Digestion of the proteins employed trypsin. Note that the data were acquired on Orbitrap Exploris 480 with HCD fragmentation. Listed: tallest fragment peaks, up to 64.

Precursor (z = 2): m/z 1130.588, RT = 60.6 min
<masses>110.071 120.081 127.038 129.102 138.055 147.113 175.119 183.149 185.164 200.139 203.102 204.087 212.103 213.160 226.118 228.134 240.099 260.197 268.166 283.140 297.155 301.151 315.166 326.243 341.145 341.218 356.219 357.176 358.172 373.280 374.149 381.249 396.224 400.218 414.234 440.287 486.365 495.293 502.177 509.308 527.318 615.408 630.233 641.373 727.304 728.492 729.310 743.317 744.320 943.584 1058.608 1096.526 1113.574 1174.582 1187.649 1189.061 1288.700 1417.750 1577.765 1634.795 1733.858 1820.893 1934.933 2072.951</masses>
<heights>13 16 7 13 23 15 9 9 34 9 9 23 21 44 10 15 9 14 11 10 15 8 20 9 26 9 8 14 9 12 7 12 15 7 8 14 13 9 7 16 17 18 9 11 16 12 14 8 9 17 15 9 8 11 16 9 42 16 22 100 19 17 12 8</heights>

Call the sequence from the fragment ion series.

For precursor m/z 1130.588 and charge 2+: neutral mass 2259.161 Da.

y series from the C-terminal end, starting value H2O + H+ (19.018):
y1 147.113: +128.095 = K
y2 260.197: +113.084 = L/I
y3 373.280: +113.083 = L/I
y4 486.365: +113.085 = L/I
y5 615.408: +129.043 = E
y6 728.492: +113.084 = L/I
y8 943.584: +215.092 = a gap (could be N + T, or Q + S, in either order)
y9 1058.608: +115.024 = D
y10 1187.649: +129.041 = E
y11 1288.700: +101.051 = T
y12 1417.750: +129.050 = E
y13 1577.765: +160.015 = C(+57.02)
y14 1634.795: +57.030 = G
y15 1733.858: +99.063 = V
y16 1820.893: +87.035 = S
y17 1934.933: +114.040 = N
Mass difference, last y ion to MH+: 325.24 = unidentified residues

b ladder from the N-terminus, baseline proton = 1.007:
b2 213.160: +212.153 = a gap (could be L/I + V, in either order)
b3 326.243: +113.083 = L/I
b4 440.287: +114.044 = N
b5 527.318: +87.031 = S

So far the sequence reads (212.153 Da)LNSVGC(+57.02)ETED(215.092 Da)LELLLK, with masses in place of the unread parts. Each L may be isoleucine.

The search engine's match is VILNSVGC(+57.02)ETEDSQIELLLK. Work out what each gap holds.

The gap of 212.153 is VI, calculated 212.152.
The gap of 215.092 is SQ, calculated 215.091.
Calculated mass 2259.167 Da; observed 2259.161 Da.

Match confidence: 99%
Explained peaks:
m/z 1634.795: y14
m/z 213.160: b2
m/z 1288.700: y11
m/z 185.164: a2
m/z 1577.765: y13
m/z 315.166: int(LNS)
m/z 1733.858: y15
m/z 615.408: y5
m/z 527.318: b5
m/z 943.584: y8
m/z 1820.893: y16
m/z 1187.649: y10
m/z 509.308: b5-H2O
m/z 1417.750: y12
m/z 1058.608: y9
m/z 147.113: y1
m/z 228.134: int(LN)
m/z 297.155: int(LNS-H2O)
m/z 260.197: y2
m/z 440.287: b4
m/z 129.102: y1-H2O
m/z 486.365: y4
m/z 1934.933: y17
m/z 373.280: y3
m/z 728.492: y6
m/z 283.140: int(NSV-H2O)
m/z 358.172: int(NSVG)
m/z 200.139: int(LN-CO)
m/z 341.218: int(ILN)
m/z 326.243: b3
m/z 414.234: int(LNSV)
m/z 356.219: int(IEL)
m/z 301.151: int(NSV)